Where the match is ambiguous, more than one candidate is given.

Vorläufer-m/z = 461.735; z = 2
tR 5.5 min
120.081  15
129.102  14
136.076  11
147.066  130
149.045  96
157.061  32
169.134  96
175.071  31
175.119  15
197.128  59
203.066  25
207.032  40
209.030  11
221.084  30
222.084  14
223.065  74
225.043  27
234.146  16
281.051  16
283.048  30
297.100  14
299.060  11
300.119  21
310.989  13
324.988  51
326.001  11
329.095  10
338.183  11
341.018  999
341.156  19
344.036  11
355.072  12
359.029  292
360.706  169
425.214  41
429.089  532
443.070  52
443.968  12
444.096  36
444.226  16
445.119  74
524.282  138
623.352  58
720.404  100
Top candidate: SDPVVSYR, probability 99%
PTMs: none | Molecular formula: C40H63N11O14 | Theoretical neutral mass: 921.4556 Da | Explained intensity: 18% | Bond coverage: 6 of 7 | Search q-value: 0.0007 | Protein match: Eukaryotic translation elongation factor 2 (eEF2, P13060) | Location: 559-566 | Protein's organism: Drosophila melanogaster | Precursor neutral mass: 921.455 Da
Peak identities: 136.08 imm Y | 175.07 a2 | 175.12 y1 | 203.07 b2 | 300.12 b3 | 338.18 y2 | 360.71 y6^2+ | 425.21 y3 | 524.28 y4 | 623.35 y5 | 720.40 y6

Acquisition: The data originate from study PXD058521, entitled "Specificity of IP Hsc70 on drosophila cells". Sample organism: Drosophila melanogaster. The study checks the specificity of a polyclonal anti-Hsc70-4 antibody in Drosophila S2 cells. Proteins were immunoprecipitated with anti-Hsc70-4 or a control IgG from S2naive cells, which do not take up dsRNA, and from S2Xpress cells, which were adapted to protein-free medium and do take it up. Co-precipitated proteins were identified by LC-MS/MS. Sample details: material: cells. The sample was digested using trypsin. The mass spectrometer used was Q Exactive HF, with HCD as the fragmentation method.